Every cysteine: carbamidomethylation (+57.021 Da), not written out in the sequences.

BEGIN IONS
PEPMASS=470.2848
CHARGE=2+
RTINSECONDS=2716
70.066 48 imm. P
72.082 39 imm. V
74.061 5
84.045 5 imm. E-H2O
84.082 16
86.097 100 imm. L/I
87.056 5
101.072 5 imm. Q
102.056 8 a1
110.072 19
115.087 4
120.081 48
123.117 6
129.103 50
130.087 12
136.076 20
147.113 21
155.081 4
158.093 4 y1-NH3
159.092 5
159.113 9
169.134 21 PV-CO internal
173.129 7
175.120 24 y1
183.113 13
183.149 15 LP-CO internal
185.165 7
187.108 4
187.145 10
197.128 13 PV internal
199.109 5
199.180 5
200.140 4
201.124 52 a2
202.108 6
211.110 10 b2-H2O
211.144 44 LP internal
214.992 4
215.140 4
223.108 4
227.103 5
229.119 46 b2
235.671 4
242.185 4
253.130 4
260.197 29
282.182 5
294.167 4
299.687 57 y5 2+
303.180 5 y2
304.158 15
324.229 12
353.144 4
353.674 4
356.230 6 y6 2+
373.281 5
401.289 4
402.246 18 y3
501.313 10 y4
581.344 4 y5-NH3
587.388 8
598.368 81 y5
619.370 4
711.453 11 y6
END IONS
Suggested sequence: EVLPVVQR 0.99
Modified residues: none | Calculated mass: 938.5549 Da | Error: +0.1 ppm | Intensity explained: 61% | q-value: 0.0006 | Protein: Uncharacterized protein (Esi_0342_0021, D7FYE4) | Location: 17-24 | Taxon: Ectocarpus siliculosus | Order not fixed by the main ion series: E1-V2

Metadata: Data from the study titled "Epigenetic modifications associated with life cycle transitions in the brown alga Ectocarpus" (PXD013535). The sample derives from Ectocarpus siliculosus. Recorded for this sample: strain: Ec32; material: histones from isolated nuclei; extract: acid-extracted histones, SDS-PAGE gel band, protease digest. Digested with trypsin. Spectra were acquired by HCD fragmentation; the instrument was Q Exactive HF-X.